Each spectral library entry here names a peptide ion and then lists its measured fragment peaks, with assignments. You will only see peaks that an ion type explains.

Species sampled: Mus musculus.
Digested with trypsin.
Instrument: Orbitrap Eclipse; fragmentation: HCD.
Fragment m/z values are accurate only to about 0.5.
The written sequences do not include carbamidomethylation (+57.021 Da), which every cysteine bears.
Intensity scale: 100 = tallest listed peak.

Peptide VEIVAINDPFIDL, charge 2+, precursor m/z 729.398
201.13 = 49 a2; 229.16 = 100 b2; 247.19 = 69 y2;
342.25 = 66 b3; 360.12 = 26 y3; 413.31 = 45 a4;
441.23 = 25 b4; 484.27 = 16 a5; 494.31 = 7 b5-H2O;
512.31 = 56 b5; 513.42 = 17 b5 13C; 604.40 = 49 y5;
625.50 = 37 b6; 626.60 = 12 b6 13C; 739.39 = 8 b7;
815.45 = 11 y7-H2O; 833.35 = 7 y7; 854.47 = 39 b8;
999.55 = 9 y9-H2O
Confidence: high